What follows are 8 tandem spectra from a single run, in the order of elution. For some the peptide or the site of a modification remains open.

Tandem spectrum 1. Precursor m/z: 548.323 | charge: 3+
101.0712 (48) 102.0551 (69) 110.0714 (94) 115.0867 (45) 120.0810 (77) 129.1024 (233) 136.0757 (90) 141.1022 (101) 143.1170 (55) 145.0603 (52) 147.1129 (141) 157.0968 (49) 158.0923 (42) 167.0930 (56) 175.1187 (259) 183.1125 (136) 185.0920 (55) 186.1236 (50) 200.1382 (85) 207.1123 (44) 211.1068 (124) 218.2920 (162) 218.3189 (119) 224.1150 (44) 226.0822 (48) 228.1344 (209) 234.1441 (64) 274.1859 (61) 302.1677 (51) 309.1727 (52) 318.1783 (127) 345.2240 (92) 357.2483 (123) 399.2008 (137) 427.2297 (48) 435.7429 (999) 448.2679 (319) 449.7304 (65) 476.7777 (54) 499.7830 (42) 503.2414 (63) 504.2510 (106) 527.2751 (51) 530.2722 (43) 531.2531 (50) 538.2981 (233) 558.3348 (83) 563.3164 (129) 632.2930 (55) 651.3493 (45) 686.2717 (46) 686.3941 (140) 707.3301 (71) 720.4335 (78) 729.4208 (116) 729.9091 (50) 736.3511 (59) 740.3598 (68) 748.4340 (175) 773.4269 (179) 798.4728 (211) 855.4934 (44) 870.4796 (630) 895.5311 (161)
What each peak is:
| m/z | ion |
|---|---|
| 147.1129 | y1 |
| 357.2483 | y3 |
| 798.4728 | y7 |
| 895.5311 | y8 |
| 448.2679 | y8^2 |
| 729.4208 | y14^2 |
| 186.1236 | b1 |
| 538.2981 | b5 |
| 318.1783 | b6^2 |
| 748.4340 | b7 |
| 129.1024 | y1-H2O |
| 309.1727 | b6-H2O^2 |
| 563.3164 | int PPTGPL |
| 102.0551 | imm(E) |
Top candidate: (+57.02)-KPPTGPLPPSKEPLK (0.50) / K(+57.02)PPTGPLPPSKEPLK (0.35)
Source protein: Protein PRRC2A (PRRC2A, P48634)
Residues: 1196-1210
Species: Homo sapiens
Precursor neutral mass: 1641.947 Da

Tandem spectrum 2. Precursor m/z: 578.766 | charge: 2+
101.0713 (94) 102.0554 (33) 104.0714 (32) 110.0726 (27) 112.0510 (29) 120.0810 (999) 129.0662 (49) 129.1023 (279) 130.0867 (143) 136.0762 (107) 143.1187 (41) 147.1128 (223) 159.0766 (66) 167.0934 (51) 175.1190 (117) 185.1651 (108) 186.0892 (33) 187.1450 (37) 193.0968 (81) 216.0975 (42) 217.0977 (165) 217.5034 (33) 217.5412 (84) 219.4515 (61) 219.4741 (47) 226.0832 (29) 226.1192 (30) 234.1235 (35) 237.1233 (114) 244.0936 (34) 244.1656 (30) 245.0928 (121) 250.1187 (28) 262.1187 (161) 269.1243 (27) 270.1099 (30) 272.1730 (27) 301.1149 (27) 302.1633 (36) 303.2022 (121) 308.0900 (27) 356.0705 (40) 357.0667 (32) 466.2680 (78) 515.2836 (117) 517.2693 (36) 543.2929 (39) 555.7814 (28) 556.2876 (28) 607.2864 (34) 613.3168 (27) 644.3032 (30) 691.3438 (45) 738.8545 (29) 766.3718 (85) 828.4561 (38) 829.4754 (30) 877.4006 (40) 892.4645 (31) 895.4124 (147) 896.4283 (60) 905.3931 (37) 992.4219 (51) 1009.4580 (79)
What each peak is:
| m/z | ion |
|---|---|
| 147.1128 | y1 |
| 303.2022 | y3 |
| 466.2680 | y4 |
| 766.3718 | y6 |
| 895.4124 | y7 |
| 1009.4580 | y8 |
| 262.1187 | b2 |
| 129.1023 | y1-H2O |
| 130.0867 | y1-NH3 |
| 877.4006 | y7-H2O |
| 245.0928 | b2-NH3 |
| 234.1235 | a2 |
| 216.0975 | int NE-CO |
| 226.0832 | int NE-H2O |
| 244.0936 | int NE |
| 301.1149 | int E(+57.02)N |
| 102.0554 | imm(E) |
| 120.0810 | imm(F) |
| 136.0762 | imm(Y) |
Top candidate: FNEE(+57.02)NYGVK (0.65) / FNE(+57.02)ENYGVK (0.05) / something else (0.30)
Precursor neutral mass: 1155.517 Da

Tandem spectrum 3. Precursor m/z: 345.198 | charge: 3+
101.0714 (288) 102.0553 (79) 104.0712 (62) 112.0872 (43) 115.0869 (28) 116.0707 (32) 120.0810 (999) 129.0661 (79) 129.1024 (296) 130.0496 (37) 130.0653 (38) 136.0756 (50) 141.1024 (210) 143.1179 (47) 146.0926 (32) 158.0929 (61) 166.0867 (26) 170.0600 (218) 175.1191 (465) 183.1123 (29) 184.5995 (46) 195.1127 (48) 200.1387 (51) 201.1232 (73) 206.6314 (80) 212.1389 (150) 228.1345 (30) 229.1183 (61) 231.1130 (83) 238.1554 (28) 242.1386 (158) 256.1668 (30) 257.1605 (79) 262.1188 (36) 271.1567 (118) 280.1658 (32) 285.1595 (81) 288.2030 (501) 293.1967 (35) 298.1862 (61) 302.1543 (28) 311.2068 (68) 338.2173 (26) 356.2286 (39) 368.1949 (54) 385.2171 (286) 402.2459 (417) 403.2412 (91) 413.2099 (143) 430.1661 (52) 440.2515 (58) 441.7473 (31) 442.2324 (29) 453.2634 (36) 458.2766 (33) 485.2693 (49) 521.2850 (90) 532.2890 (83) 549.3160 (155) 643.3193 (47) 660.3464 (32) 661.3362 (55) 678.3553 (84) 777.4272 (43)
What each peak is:
| m/z | ion |
|---|---|
| 175.1191 | y1 |
| 288.2030 | y2 |
| 402.2459 | y3 |
| 549.3160 | y4 |
| 678.3553 | y5 |
| 777.4272 | y6 |
| 453.2634 | y7^2 |
| 129.0661 | b1 |
| 257.1605 | b2 |
| 356.2286 | b3 |
| 485.2693 | b4 |
| 158.0929 | y1-NH3 |
| 385.2171 | y3-NH3 |
| 532.2890 | y4-NH3 |
| 660.3464 | y5-H2O |
| 661.3362 | y5-NH3 |
| 120.0810 | b2-H2O^2 |
| 338.2173 | b3-H2O |
| 101.0714 | a1 |
| 200.1387 | int NI-CO |
| 201.1232 | int VE-CO |
| 228.1345 | int NI |
| 229.1183 | int VE |
| 262.1188 | int FN |
| 102.0553 | imm(E) |
| 112.0872 | imm(R-NH3) |
Top candidate: (+57.02)-AKVEFNIR (0.90)
Monoisotopic mass: 1032.5716 Da
Intensity explained: 60%
Source protein: SERPINE1 mRNA-binding protein 1 (SERBP1, Q8NC51)
Residues: 302-309
Species: Homo sapiens
Precursor neutral mass: 1032.572 Da

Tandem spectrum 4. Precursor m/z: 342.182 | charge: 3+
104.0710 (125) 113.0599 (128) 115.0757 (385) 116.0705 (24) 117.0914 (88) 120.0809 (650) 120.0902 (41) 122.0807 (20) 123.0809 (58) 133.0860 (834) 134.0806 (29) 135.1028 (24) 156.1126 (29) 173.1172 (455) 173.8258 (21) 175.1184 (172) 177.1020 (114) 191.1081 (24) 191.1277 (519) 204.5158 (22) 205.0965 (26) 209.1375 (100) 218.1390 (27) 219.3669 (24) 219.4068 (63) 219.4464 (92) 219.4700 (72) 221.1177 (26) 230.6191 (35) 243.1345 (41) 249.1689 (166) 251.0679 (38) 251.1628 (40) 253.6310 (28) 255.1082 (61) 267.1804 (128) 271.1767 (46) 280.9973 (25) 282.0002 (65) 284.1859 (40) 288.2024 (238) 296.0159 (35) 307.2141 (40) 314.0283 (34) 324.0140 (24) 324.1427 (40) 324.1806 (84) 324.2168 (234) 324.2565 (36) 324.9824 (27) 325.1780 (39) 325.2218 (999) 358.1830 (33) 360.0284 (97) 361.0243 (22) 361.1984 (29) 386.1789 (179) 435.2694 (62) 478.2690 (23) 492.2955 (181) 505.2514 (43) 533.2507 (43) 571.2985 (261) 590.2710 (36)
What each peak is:
| m/z | ion |
|---|---|
| 175.1184 | y1 |
| 288.2024 | y2 |
| 435.2694 | y3 |
| 218.1390 | y3^2 |
| 492.2955 | y4 |
| 386.1789 | b3 |
| 533.2507 | b4 |
| 590.2710 | b5 |
| 271.1767 | y2-NH3 |
| 358.1830 | a3 |
| 505.2514 | a4 |
| 361.1984 | int RGF |
| 120.0809 | imm(F) |
Top candidate: D(+57.02)RGFGFIR (0.30) / something else (0.70)
Precursor neutral mass: 1023.524 Da

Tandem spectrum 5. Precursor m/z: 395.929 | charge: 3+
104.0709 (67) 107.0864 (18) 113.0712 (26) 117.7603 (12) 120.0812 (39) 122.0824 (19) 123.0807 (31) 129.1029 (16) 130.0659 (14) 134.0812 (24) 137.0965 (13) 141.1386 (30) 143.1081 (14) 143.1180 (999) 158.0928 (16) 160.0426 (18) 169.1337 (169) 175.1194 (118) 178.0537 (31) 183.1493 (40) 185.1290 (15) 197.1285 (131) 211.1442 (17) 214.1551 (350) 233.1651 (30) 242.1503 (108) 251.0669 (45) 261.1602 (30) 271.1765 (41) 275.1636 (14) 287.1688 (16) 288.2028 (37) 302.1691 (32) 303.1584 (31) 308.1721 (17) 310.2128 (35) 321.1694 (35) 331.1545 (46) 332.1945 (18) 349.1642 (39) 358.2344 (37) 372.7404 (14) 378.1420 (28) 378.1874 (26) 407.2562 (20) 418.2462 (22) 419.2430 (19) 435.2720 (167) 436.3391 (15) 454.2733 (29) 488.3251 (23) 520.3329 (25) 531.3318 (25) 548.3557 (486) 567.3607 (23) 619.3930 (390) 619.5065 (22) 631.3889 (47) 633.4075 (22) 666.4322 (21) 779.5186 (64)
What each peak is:
| m/z | ion |
|---|---|
| 454.2733 | y3 |
| 567.3607 | y4 |
| 666.4322 | y5 |
| 779.5186 | y6 |
| 488.3251 | y8^2 |
| 358.2344 | y9^3 |
| 211.1442 | b2 |
| 520.3329 | b9^2 |
| 129.1029 | y1-H2O |
| 183.1493 | a2 |
Top candidate: LPPVLVLH(+57.02)LK (0.40) / something else (0.60)
Precursor neutral mass: 1184.765 Da

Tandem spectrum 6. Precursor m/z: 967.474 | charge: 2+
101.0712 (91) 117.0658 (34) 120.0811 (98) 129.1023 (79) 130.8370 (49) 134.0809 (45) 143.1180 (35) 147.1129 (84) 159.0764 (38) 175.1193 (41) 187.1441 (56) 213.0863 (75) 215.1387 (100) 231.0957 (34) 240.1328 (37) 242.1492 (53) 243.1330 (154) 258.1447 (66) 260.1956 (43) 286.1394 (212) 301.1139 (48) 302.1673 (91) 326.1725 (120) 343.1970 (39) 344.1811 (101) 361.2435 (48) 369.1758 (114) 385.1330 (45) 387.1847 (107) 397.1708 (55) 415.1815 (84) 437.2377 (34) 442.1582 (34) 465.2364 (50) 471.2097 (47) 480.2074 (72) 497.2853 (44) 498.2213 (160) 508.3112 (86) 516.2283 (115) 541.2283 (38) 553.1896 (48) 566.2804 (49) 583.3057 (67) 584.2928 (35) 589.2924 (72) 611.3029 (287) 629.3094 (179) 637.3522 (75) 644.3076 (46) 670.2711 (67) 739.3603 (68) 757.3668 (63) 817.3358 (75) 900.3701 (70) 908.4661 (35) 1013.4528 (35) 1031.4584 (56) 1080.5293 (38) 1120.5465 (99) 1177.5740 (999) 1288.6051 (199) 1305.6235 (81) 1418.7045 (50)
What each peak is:
| m/z | ion |
|---|---|
| 147.1129 | y1 |
| 260.1956 | y2 |
| 361.2435 | y3 |
| 508.3112 | y4 |
| 637.3522 | y5 |
| 908.4661 | y7 |
| 1080.5293 | y9 |
| 1177.5740 | y10 |
| 589.2924 | y10^2 |
| 1305.6235 | y11 |
| 1418.7045 | y12 |
| 286.1394 | b3 |
| 415.1815 | b4 |
| 516.2283 | b5 |
| 629.3094 | b6 |
| 757.3668 | b7 |
| 129.1023 | y1-H2O |
| 1288.6051 | y11-NH3 |
| 644.3076 | y11-H2O^2 |
| 397.1708 | b4-H2O |
| 498.2213 | b5-H2O |
| 611.3029 | b6-H2O |
| 739.3603 | b7-H2O |
| 258.1447 | a3 |
| 387.1847 | a4 |
| 187.1441 | int TL-CO |
| 213.0863 | int ET-H2O |
| 215.1387 | int TL |
| 231.0957 | int ET |
| 242.1492 | int LQ |
| 243.1330 | int LE |
| 326.1725 | int LET-H2O |
| 343.1970 | int TLQ |
| 344.1811 | int LET |
| 442.1582 | int PGDD(+57.02) |
| 101.0712 | imm(Q) |
| 120.0811 | imm(F) |
Top candidate: GDLETLQPGDD(+57.02)VEFTIK (0.65) / GDLETLQPGD(+57.02)DVEFTIK (0.05) / something else (0.30)
Precursor neutral mass: 1932.933 Da

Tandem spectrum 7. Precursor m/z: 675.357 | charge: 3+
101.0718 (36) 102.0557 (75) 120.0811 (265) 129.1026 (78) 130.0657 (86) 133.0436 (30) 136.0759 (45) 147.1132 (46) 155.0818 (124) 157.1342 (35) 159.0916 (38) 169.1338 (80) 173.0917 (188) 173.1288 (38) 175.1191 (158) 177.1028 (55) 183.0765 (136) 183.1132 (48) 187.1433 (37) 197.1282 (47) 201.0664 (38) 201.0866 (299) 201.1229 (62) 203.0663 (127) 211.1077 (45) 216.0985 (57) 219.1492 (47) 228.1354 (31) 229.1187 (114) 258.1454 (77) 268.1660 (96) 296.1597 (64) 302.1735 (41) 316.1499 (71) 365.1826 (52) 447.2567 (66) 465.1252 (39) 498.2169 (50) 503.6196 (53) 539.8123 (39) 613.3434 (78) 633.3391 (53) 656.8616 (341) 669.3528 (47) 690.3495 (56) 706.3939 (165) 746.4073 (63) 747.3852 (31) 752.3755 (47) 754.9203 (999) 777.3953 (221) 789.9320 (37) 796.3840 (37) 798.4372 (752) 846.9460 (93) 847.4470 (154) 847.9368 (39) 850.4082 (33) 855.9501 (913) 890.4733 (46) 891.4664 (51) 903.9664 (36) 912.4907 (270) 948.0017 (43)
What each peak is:
| m/z | ion |
|---|---|
| 539.8123 | y9^2 |
| 613.3434 | y10^2 |
| 656.8616 | y11^2 |
| 706.3939 | y12^2 |
| 754.9203 | y13^2 |
| 798.4372 | y14^2 |
| 855.9501 | y15^2 |
| 912.4907 | y16^2 |
| 948.0017 | y17^2 |
| 201.0866 | b2 |
| 746.4073 | y13-NH3^2 |
| 846.9460 | y15-H2O^2 |
| 183.0765 | b2-H2O |
| 296.1597 | b3-H2O |
| 498.2169 | b5-H2O |
| 102.0557 | a1 |
| 173.0917 | a2 |
| 669.3528 | p-H2O^3 |
| 169.1338 | int PV-CO |
| 197.1282 | int PV |
| 201.1229 | int ID-CO |
| 203.0663 | int DS |
| 229.1187 | int ID |
| 316.1499 | int IDS |
| 447.2567 | int VSFL |
| 101.0718 | imm(Q) |
| 120.0811 | imm(F) |
| 847.4470 | y15-H2O^2 13C |
Top candidate: EAIDSPVSFLALHNQIRN (0.99)
Monoisotopic mass: 2023.0487 Da
Intensity explained: 73%
Source protein: Regulator of nonsense transcripts 1 (UPF1, Q92900)
Residues: 561-578
Species: Homo sapiens
Precursor neutral mass: 2023.049 Da

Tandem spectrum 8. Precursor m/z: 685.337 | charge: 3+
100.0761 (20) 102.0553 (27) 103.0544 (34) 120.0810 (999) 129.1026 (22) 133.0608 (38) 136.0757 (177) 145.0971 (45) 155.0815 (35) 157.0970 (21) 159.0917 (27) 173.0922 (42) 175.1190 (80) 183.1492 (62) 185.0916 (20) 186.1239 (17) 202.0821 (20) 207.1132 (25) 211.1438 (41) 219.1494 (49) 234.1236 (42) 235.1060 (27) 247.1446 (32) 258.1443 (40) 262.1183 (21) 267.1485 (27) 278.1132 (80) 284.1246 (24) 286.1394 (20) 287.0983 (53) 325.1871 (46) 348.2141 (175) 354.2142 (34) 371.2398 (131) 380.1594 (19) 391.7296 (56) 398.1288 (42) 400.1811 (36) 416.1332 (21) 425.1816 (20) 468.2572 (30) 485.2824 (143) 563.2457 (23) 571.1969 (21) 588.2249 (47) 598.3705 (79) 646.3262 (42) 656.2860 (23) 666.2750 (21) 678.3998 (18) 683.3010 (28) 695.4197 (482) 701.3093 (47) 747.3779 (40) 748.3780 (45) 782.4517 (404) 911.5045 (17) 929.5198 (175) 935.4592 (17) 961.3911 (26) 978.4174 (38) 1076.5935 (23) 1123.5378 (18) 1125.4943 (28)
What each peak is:
| m/z | ion |
|---|---|
| 175.1190 | y1 |
| 371.2398 | y3 |
| 186.1239 | y3^2 |
| 485.2824 | y4 |
| 598.3705 | y5 |
| 695.4197 | y6 |
| 348.2141 | y6^2 |
| 782.4517 | y7 |
| 391.7296 | y7^2 |
| 929.5198 | y8 |
| 1076.5935 | y9 |
| 173.0922 | b2 |
| 588.2249 | b5 |
| 701.3093 | b6 |
| 978.4174 | b8 |
| 1125.4943 | b9 |
| 354.2142 | y3-NH3 |
| 468.2572 | y4-NH3 |
| 678.3998 | y6-NH3 |
| 911.5045 | y8-H2O |
| 155.0815 | b2-H2O |
| 284.1246 | b3-H2O |
| 571.1969 | b5-NH3 |
| 683.3010 | b6-H2O |
| 961.3911 | b8-NH3 |
| 145.0971 | a2 |
| 157.0970 | int SP-CO |
| 183.1492 | int PL-CO |
| 185.0916 | int SP |
| 207.1132 | int FS-CO |
| 211.1438 | int PL |
| 234.1236 | int NF-CO |
| 235.1060 | int FS |
| 258.1443 | int D(+57.02)I-CO |
| 262.1183 | int NF |
| 278.1132 | int YN |
| 286.1394 | int D(+57.02)I |
| 287.0983 | int ND(+57.02) |
| 325.1871 | int PLN |
| 400.1811 | int ND(+57.02)I |
| 425.1816 | int YNF |
| 563.2457 | int ND(+57.02)IY |
| 102.0553 | imm(E) |
| 120.0810 | imm(F) |
| 136.0757 | imm(Y) |
Top candidate: ATEND(+57.02)IYNFFSPLNPVR (0.65) / ATE(+57.02)NDIYNFFSPLNPVR (0.05) / something else (0.30)
Precursor neutral mass: 2052.989 Da

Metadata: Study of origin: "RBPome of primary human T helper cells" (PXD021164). Taxonomy: Homo sapiens. Digested with trypsin. The instrument in this experiment was Q Exactive HF; ions were fragmented by HCD.